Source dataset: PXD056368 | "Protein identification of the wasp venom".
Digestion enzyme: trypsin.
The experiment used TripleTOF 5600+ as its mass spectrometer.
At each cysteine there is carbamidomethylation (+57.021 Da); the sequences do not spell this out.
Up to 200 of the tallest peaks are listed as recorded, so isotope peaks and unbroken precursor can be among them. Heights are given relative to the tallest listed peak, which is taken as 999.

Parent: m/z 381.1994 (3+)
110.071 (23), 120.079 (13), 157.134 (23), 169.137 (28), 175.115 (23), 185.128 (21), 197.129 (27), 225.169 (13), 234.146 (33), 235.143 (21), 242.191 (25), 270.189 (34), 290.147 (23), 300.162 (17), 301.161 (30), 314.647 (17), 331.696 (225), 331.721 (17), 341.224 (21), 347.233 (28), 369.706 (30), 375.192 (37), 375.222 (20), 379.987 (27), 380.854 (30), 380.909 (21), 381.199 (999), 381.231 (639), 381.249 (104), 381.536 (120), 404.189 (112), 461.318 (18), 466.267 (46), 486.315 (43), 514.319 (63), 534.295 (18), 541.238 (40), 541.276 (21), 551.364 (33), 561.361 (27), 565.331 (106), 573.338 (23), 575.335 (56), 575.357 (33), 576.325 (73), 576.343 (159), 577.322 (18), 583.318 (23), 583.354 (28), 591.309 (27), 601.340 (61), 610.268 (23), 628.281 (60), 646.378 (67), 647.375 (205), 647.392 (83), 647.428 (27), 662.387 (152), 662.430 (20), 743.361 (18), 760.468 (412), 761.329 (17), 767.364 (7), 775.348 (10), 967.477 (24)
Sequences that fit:
1. RLPFSHNDR 99%
Theoretical neutral mass: 1140.5788 Da | Precursor mass error: -2.2 ppm | Matched intensity: 34% | Backbone bonds with an ion: 7 of 8 | Observed mass: 1140.576 Da
Marked peaks:
381.199,precursor+++
381.536,precursor+++ isotope
404.189,y3
514.319,b4
601.340,b5
628.281,y5
375.192,precursor-H2O+++
270.189,b2
369.706,b6++
967.477,b8
290.147,y2
110.071,immonium H
610.268,y5-H2O
314.647,y5++
120.079,immonium F
775.348,y6